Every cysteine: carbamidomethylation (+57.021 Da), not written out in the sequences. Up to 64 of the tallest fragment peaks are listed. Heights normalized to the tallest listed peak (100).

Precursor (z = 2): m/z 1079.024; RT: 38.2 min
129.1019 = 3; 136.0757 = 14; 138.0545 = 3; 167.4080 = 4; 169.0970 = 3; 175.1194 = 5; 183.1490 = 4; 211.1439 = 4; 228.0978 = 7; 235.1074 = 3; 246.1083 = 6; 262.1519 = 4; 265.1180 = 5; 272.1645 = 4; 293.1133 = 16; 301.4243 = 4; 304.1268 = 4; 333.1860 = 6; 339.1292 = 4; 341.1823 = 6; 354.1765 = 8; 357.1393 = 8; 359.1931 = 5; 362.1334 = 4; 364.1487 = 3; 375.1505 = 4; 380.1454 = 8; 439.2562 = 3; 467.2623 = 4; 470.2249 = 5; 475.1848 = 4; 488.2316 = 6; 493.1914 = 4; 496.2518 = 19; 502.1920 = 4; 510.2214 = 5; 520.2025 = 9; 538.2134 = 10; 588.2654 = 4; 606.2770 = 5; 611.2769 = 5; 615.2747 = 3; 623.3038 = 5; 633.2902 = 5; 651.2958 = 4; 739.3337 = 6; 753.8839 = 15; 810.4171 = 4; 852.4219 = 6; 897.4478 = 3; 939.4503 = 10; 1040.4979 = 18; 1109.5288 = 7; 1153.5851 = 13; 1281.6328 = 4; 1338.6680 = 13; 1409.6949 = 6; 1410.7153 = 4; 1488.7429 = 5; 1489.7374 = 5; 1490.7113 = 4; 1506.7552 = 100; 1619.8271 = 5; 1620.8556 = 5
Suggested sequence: YESSALPAGQLTSLQDYASR (99%)
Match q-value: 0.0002
From protein: Heat shock protein 75 kDa, mitochondrial (TRAP1, A0A9L0RFV7)
Protein positions: 510-529
Protein's organism: Equus caballus
Observed mass: 2156.033 Da
Peak annotations:
136.0757,immonium Y
169.0970,PA internal
175.1194,y1
183.1490,LP-CO internal
211.1439,LP internal
228.0978,SSA-H2O internal
235.1074,YA internal
246.1083,SSA internal
262.1519,y2
265.1180,a2
293.1133,b2
333.1860,y3
354.1765,PAGQ internal
359.1931,SSAL internal
362.1334,b3-H2O
375.1505,ESSA internal
380.1454,b3
467.2623,PAGQL internal
496.2518,y4
510.2214,a5
520.2025,b5-H2O
538.2134,b5
611.2769,y5
623.3038,a6
633.2902,b6-H2O
651.2958,b6
739.3337,y6
753.8839,y14++
810.4171,y15++
852.4219,y7
939.4503,y8
1040.4979,y9
1153.5851,y10
1281.6328,y11
1338.6680,y12
1409.6949,y13
1488.7429,y14-H2O
1489.7374,y14-NH3
1506.7552,y14
1619.8271,y15

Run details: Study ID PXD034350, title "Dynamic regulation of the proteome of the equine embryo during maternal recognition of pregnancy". Source species: Equus caballus. Experimental condition: material: embryo (conceptus). The digesting enzyme was trypsin. Peptides were fragmented with HCD and the spectra were recorded on Q Exactive HF.